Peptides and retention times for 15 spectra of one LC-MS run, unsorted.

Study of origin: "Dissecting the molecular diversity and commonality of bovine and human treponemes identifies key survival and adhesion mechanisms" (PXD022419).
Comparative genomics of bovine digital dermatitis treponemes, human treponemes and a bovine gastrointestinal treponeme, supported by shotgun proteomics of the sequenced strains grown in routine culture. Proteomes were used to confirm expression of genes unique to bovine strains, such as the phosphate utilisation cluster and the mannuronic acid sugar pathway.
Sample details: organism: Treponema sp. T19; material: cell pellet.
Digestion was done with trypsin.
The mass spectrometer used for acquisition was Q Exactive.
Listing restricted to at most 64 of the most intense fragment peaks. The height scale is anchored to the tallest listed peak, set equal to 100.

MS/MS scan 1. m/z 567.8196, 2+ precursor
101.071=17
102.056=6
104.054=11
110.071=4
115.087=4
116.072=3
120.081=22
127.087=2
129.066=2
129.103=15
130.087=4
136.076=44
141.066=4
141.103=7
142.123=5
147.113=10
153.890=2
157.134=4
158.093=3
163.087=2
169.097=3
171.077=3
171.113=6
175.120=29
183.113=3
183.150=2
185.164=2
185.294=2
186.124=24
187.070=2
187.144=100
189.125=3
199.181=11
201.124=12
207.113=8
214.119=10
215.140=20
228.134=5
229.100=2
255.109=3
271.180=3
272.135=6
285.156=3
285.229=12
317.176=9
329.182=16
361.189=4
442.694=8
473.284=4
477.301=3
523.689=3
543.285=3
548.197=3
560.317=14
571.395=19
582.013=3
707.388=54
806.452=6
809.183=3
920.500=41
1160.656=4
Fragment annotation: 175.120: y1, 473.284: y4, 560.317: y5, 707.388: y6, 806.452: y7, 920.500: y8, 215.140: b2, 329.182: b3, 158.093: y1-NH3, 272.135: y2-NH3, 543.285: y5-NH3, 187.144: a2, 186.124: NV-CO internal, 214.119: NV internal, 228.134: IN internal, 361.189: NVF internal, 120.081: imm F
Proposed peptides: {"TINVFSALNR": "high"}
Elution time: 68.7 minutes

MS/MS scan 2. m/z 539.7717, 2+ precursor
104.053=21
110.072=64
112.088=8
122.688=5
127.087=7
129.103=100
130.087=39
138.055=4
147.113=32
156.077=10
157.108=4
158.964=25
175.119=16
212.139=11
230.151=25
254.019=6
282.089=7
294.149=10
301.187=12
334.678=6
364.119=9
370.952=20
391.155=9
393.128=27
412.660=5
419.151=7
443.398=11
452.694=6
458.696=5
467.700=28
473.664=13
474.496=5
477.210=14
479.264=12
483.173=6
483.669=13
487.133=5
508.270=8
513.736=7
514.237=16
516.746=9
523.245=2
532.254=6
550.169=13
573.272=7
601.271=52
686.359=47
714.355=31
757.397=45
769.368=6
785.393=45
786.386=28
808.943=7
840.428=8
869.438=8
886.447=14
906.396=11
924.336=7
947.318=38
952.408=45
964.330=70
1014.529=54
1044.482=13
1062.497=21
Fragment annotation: 147.113: y1, 294.149: y2, 514.237: b4, 601.271: b5, 714.355: b6, 785.393: b7, 129.103: y1-H2O, 130.087: y1-NH3, 230.151: y2-CH4SO, 301.187: y3-CH4SO, 573.272: a5, 686.359: a6, 757.397: a7, 104.053: imm M, 112.088: imm R-NH3
Proposed peptides: {"RNENSLAM[+15.9949]K": "high"}
Elution time: 14.2 minutes

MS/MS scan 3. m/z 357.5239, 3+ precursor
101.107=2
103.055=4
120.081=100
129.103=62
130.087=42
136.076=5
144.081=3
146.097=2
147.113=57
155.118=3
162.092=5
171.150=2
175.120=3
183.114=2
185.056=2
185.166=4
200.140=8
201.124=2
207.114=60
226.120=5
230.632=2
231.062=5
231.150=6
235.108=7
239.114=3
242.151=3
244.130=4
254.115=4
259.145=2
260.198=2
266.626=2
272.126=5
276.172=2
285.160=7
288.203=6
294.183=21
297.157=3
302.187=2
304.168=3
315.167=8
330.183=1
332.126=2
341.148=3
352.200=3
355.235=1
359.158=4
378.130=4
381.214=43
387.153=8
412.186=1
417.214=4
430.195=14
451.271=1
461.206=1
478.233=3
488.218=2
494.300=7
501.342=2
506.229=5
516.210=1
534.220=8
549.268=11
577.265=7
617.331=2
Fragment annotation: 147.113: y1, 294.183: y2, 381.214: y3, 494.300: y4, 200.140: b2, 315.167: b3, 430.195: b4, 577.265: b5, 129.103: y1-H2O, 130.087: y1-NH3, 276.172: y2-H2O, 183.114: b2-NH3, 297.157: b3-H2O, 412.186: b4-H2O, 549.268: a5, 201.124: IS internal, 207.114: SF-CO internal, 231.062: DD internal, 235.108: SF internal, 244.130: KD internal, 359.158: KDD internal, 378.130: DDF internal, 506.229: KDDF internal, 101.107: imm K, 120.081: imm F
Proposed peptides: {"AKDDFISFK": "high"}
Elution time: 39.8 minutes

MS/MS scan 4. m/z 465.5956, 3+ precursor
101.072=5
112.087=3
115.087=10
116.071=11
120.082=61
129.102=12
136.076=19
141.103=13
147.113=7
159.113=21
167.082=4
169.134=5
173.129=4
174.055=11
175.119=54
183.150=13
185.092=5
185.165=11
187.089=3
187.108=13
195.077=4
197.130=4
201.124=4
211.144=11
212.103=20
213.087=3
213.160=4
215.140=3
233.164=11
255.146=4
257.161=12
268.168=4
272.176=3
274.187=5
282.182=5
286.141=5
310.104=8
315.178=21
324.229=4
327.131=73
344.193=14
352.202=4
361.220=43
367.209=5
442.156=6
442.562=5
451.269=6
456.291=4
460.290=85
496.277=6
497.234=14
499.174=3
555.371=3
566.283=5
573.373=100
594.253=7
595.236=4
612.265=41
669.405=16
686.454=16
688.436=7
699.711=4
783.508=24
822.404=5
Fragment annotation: 175.119: y1, 274.187: y2, 361.220: y3, 460.290: y4, 573.373: y5, 686.454: y6, 783.508: y7, 286.141: b3, 497.234: b5, 612.265: b6, 822.404: b8, 257.161: y2-NH3, 344.193: y3-NH3, 555.371: y5-H2O, 594.253: b6-H2O, 595.236: b6-NH3, 159.113: VS-CO internal, 183.150: PL-CO internal, 185.092: DP-CO internal, 185.165: LV-CO internal, 187.108: VS internal, 211.144: PL internal, 212.103: PN internal, 213.087: DP internal, 213.160: LV internal, 324.229: PLL internal, 327.131: DPN internal, 442.156: DPND internal, 112.087: imm R-NH3
Proposed peptides: {"LGDPNDPLLVSVR": "high"}
Elution time: 55.5 minutes

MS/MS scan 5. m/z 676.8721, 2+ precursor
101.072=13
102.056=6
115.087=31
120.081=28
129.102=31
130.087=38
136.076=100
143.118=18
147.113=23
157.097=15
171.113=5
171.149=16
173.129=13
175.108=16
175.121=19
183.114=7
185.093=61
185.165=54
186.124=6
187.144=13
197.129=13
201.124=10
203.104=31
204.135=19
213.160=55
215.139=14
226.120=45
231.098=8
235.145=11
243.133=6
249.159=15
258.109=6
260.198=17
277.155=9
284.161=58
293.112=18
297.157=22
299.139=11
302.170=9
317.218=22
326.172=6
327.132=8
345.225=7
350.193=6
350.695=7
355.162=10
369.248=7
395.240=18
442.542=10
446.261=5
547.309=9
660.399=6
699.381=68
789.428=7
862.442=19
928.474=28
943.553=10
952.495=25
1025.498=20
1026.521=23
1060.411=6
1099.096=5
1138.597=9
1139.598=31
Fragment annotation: 147.113: y1, 204.135: y2, 317.218: y3, 446.261: y4, 547.309: y5, 660.399: y6, 789.428: y7, 952.495: y8, 203.104: b2, 302.170: b3, 129.102: y1-H2O, 130.087: y1-NH3, 186.124: y2-H2O, 185.093: b2-H2O, 284.161: b3-H2O, 175.108: a2, 102.056: imm E, 136.076: imm Y
Proposed peptides: {"TTVVYELTELGK": "high"}
Elution time: 58.5 minutes

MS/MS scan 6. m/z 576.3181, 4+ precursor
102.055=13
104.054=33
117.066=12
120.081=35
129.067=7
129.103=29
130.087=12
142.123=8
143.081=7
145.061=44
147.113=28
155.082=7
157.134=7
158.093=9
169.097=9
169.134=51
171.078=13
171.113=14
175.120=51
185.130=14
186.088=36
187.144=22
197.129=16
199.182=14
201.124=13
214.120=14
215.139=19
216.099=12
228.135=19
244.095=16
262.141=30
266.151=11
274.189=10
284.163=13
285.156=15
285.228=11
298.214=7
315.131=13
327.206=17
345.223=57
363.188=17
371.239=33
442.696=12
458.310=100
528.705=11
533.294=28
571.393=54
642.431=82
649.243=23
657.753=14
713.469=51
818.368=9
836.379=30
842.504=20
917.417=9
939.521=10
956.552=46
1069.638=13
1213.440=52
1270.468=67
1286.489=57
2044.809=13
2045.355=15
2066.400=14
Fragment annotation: 175.120: y1, 274.189: y2, 345.223: y3, 458.310: y4, 571.393: y5, 642.431: y6, 713.469: y7, 842.504: y8, 956.552: y9, 1069.638: y10, 215.139: b2, 836.379: b9, 158.093: y1-NH3, 939.521: y9-NH3, 197.129: b2-H2O, 284.163: b3-H2O, 818.368: b9-H2O, 187.144: a2, 117.066: SG-CO internal, 129.067: GA internal, 143.081: AA internal, 145.061: SG internal, 157.134: LA-CO internal, 171.113: AV internal, 185.130: LA internal, 186.088: AN internal, 214.120: NV internal, 216.099: SGA internal, 228.135: IN internal, 244.095: NE internal, 285.156: ANV internal, 298.214: ALL internal, 315.131: NEA internal, 102.055: imm E, 120.081: imm F
Proposed peptides: {"ITSGFSGADLANVINEAALLAVR": "high"}
Elution time: 96.3 minutes

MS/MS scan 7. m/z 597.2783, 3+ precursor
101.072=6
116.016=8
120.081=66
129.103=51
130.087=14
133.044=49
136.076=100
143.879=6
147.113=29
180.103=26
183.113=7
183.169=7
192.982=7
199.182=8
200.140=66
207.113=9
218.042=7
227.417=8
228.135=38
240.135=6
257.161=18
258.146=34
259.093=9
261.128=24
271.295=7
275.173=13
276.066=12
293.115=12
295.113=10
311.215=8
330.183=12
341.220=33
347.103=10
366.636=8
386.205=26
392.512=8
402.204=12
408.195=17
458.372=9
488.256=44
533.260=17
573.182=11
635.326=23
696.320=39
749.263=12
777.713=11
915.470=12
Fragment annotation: 147.113: y1, 275.173: y2, 533.260: y4, 696.320: y5, 228.135: b2, 341.220: b3, 488.256: b4, 635.326: b5, 129.103: y1-H2O, 130.087: y1-NH3, 257.161: y2-H2O, 258.146: y2-NH3, 386.205: y3-H2O, 200.140: a2, 259.093: EE internal, 261.128: LM[+15.9949] internal, 276.066: C[+57.0215]D internal, 293.115: YE internal, 295.113: M[+15.9949]F internal, 347.103: C[+57.0215]DA internal, 408.195: LM[+15.9949]F internal, 101.072: imm Q, 120.081: imm F, 133.044: imm C(cam), 136.076: imm Y
Proposed peptides: {"NLLM[+15.9949]FLC[+57.0215]DAYEEQK": "high"}
Elution time: 93.3 minutes

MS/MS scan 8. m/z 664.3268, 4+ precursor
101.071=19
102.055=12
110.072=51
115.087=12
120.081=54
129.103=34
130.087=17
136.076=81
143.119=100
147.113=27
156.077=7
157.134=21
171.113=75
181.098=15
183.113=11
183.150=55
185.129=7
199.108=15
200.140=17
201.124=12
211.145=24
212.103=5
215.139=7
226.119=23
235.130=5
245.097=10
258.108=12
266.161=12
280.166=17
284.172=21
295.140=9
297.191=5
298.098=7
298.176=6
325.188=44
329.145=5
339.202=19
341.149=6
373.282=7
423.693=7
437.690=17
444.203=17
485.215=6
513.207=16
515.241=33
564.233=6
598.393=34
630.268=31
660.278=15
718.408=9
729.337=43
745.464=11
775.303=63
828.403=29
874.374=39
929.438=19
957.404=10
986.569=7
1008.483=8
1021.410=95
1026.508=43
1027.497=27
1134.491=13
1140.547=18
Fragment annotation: 147.113: y1, 284.172: y2, 444.203: y3, 515.241: y4, 630.268: y5, 729.337: y6, 828.403: y7, 1026.508: y9, 1140.547: y10, 171.113: b2, 129.103: y1-H2O, 130.087: y1-NH3, 266.161: y2-H2O, 143.119: a2, 181.098: PT-H2O internal, 183.113: TV-H2O internal, 183.150: LP-CO internal, 199.108: PT internal, 201.124: TV internal, 211.145: LP internal, 212.103: NP internal, 245.097: M[+15.9949]P internal, 280.166: PTV-H2O internal, 298.098: C[+57.0215]H internal, 298.176: PTV internal, 325.188: PLN internal, 513.207: PDYH internal, 660.278: PDYHF internal, 775.303: PDYHFD internal, 110.072: imm H, 120.081: imm F, 136.076: imm Y
Proposed peptides: {"GLLPDYHFDVM[+15.9949]PLNPTVVDAC[+57.0215]HK": "high"}
Elution time: 90.8 minutes

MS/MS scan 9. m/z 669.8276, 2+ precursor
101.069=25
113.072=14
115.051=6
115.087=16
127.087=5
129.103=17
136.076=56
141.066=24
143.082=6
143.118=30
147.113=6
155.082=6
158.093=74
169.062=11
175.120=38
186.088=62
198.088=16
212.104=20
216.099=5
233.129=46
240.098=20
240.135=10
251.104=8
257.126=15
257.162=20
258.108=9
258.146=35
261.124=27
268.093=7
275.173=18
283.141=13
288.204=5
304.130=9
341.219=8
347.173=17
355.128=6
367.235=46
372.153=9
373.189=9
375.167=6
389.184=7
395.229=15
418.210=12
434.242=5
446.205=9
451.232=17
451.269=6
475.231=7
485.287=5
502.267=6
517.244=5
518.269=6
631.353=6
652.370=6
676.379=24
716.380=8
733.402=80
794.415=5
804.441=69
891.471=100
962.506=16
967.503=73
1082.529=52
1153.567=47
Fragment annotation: 175.120: y1, 288.204: y2, 451.269: y3, 676.379: y5, 733.402: y6, 804.441: y7, 967.503: y8, 1082.529: y9, 1153.567: y10, 186.088: b2, 257.126: b3, 372.153: b4, 434.242: y3-NH3, 716.380: y6-NH3, 169.062: b2-NH3, 240.098: b3-NH3, 355.128: b4-NH3, 158.093: a2, 115.087: AA-CO internal, 127.087: GP-CO internal, 143.082: AA internal, 155.082: GP internal, 258.108: AAD internal, 283.141: GPQ internal, 389.184: PQY internal, 502.267: PQYI internal, 136.076: imm Y
Proposed peptides: {"NAADYAGPQYIR": "high"}
Looks chimeric with: GGPYAPYIQSQR/2 at m/z 668.84, with 115.051: b2, 212.104: b3, 375.167: b4, 446.205: b5, 518.269: y4, 631.353: y5, 794.415: y6, 891.471: y7, 962.506: y8
Elution time: 39.0 minutes

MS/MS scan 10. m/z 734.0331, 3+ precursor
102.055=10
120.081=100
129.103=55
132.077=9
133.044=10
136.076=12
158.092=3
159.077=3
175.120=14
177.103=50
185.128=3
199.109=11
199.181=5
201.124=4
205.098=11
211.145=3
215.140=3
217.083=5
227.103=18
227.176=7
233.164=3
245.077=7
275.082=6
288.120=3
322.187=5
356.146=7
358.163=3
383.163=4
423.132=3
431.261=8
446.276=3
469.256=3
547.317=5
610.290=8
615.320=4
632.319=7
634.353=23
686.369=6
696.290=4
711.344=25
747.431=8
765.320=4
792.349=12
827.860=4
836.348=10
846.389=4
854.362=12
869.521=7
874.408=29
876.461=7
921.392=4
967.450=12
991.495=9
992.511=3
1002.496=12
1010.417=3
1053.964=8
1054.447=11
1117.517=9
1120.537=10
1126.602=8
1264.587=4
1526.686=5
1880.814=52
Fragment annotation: 175.120: y1, 446.276: y4, 547.317: y5, 634.353: y6, 747.431: y7, 876.461: y8, 991.495: y9, 1120.537: y10, 696.290: b7, 854.362: b9, 967.450: b10, 158.092: y1-NH3, 765.320: b8-H2O, 383.163: b8-H2O(2+), 836.348: b9-H2O, 102.055: imm E
Proposed peptides: {"DHASVGESALLEDELSTATVR": "high"}
Elution time: 79.3 minutes

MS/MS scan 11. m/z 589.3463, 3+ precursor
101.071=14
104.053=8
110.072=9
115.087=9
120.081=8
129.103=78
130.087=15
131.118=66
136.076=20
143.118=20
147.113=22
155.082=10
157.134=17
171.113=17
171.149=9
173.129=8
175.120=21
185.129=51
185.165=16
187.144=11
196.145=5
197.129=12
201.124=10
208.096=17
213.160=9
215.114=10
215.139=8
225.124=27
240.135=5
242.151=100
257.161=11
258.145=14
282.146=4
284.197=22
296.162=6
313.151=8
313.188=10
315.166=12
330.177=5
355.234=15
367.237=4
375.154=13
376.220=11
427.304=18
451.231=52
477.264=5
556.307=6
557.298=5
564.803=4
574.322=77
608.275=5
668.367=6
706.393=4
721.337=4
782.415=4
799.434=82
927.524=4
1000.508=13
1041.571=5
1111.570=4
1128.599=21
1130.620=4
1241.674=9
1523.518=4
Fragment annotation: 147.113: y1, 376.220: y3, 477.264: y4, 574.322: y5, 799.434: y7, 927.524: y8, 1041.571: y9, 1128.599: y10, 564.803: y10(2+), 1241.674: y11, 706.393: y13(2+), 242.151: b2, 355.234: b3, 129.103: y1-H2O, 130.087: y1-NH3, 257.161: y2-H2O, 258.145: y2-NH3, 556.307: y5-H2O, 557.298: y5-NH3, 782.415: y7-NH3, 1111.570: y10-NH3, 225.124: b2-NH3, 284.197: LAV internal, 313.188: QLA internal, 315.166: LSN internal, 330.177: SNK internal, 101.071: imm Q
Proposed peptides: {"IQLAVLSNKPQPTTQK": "high"}
Elution time: 38.7 minutes

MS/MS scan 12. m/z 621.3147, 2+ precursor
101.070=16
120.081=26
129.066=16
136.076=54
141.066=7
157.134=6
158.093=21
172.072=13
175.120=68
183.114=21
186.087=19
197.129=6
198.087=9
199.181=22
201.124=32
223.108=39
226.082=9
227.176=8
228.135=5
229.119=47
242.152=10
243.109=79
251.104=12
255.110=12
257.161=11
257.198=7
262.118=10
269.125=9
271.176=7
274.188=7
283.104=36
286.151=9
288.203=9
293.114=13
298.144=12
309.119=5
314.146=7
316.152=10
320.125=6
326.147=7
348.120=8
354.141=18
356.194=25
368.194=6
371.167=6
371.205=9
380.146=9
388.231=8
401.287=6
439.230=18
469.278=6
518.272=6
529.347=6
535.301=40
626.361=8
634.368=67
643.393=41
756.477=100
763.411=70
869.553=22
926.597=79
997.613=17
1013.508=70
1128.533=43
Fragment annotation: 175.120: y1, 274.188: y2, 388.231: y3, 535.301: y4, 634.368: y5, 763.411: y6, 1013.508: y8, 1128.533: y9, 229.119: b2, 316.152: b3, 158.093: y1-NH3, 257.161: y2-NH3, 371.205: y3-NH3, 518.272: y4-NH3, 298.144: b3-H2O, 201.124: a2, 223.108: SY-CO internal, 251.104: SY internal, 262.118: FN internal, 293.114: YE internal, 380.146: SYE internal, 120.081: imm F, 136.076: imm Y
Proposed peptides: {"IDSYEVFNVR": "high"}
Elution time: 52.5 minutes

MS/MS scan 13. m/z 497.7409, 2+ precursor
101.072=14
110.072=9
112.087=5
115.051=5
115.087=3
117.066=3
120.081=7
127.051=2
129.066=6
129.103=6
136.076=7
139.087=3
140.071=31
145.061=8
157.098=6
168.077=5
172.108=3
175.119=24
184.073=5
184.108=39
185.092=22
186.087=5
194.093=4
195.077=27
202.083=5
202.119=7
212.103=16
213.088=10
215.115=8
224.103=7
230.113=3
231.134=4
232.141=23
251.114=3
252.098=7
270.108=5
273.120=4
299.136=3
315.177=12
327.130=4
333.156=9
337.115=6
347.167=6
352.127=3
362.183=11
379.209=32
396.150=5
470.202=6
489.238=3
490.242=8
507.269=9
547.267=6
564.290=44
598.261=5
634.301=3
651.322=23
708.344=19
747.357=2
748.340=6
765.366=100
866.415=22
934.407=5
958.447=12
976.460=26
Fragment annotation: 175.119: y1, 232.141: y2, 379.209: y3, 507.269: y4, 564.290: y5, 651.322: y6, 708.344: y7, 765.366: y8, 866.415: y9, 230.113: b2, 215.115: y2-NH3, 362.183: y3-NH3, 490.242: y4-NH3, 547.267: y5-NH3, 634.301: y6-NH3, 747.357: y8-H2O, 748.340: y8-NH3, 212.103: b2-H2O, 213.088: b2-NH3, 270.108: b3-NH3, 327.130: b4-NH3, 470.202: b6-H2O, 598.261: b7-H2O, 101.072: a1, 202.119: a2, 115.051: GG internal, 117.066: GS-CO internal, 127.051: GS-H2O internal, 145.061: GS internal, 184.073: GGS-H2O internal, 186.087: GQ internal, 202.083: GGS internal, 273.120: SGQ internal, 333.156: GQF internal, 112.087: imm R-NH3, 120.081: imm F
Proposed peptides: {"QTGGSGQFGR": "high"}
Elution time: 18.8 minutes

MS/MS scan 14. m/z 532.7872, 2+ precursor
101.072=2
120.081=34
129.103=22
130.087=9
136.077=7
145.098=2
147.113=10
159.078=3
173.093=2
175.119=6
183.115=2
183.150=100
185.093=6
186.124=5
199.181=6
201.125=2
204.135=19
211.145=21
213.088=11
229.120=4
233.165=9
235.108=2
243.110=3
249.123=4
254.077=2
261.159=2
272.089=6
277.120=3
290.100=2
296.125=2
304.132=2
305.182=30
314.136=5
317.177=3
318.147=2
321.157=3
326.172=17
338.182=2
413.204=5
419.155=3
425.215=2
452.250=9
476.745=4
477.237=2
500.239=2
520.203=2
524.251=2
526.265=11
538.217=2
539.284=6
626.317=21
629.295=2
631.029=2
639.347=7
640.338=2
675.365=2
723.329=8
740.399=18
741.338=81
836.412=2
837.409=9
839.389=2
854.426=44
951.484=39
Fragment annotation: 147.113: y1, 204.135: y2, 305.182: y3, 452.250: y4, 539.284: y5, 626.317: y6, 741.338: y7, 854.426: y8, 951.484: y9, 211.145: b2, 129.103: y1-H2O, 130.087: y1-NH3, 186.124: y2-H2O, 723.329: y7-H2O, 836.412: y8-H2O, 837.409: y8-NH3, 183.150: a2, 159.078: TG internal, 201.125: ID-CO internal, 229.120: ID internal, 235.108: SF internal, 249.123: FT internal, 272.089: DSS-H2O internal, 290.100: DSS internal, 326.172: PID internal, 413.204: PIDS internal, 500.239: PIDSS internal, 120.081: imm F
Proposed peptides: {"IPIDSSFTGK": "high"}
Elution time: 41.3 minutes

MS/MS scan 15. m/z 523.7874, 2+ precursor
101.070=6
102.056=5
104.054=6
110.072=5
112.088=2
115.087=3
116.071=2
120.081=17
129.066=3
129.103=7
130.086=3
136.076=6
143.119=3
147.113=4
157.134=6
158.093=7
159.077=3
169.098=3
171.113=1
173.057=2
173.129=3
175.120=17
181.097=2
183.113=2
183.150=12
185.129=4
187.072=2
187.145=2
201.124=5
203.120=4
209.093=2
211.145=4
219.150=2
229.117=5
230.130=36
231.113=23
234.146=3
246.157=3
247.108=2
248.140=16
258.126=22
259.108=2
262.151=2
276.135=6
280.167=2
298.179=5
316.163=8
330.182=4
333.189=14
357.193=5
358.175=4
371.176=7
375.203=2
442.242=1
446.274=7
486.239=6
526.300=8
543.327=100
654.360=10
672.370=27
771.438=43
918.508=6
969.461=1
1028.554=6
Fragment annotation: 175.120: y1, 246.157: y2, 333.189: y3, 446.274: y4, 543.327: y5, 672.370: y6, 771.438: y7, 918.508: y8, 276.135: b2, 375.203: b3, 158.093: y1-NH3, 316.163: y3-NH3, 526.300: y5-NH3, 654.360: y6-H2O, 258.126: b2-H2O, 259.108: b2-NH3, 357.193: b3-H2O, 358.175: b3-NH3, 486.239: b4-H2O, 101.070: a1, 248.140: a2, 159.077: SA internal, 173.129: IS-CO internal, 183.113: IS-H2O internal, 183.150: PI-CO internal, 201.124: IS internal, 211.145: PI internal, 229.117: VE internal, 280.167: PIS-H2O internal, 298.179: PIS internal, 102.056: imm E, 112.088: imm R-NH3, 120.081: imm F
Proposed peptides: {"QFVEPISAR": "high"}
Elution time: 37.9 minutes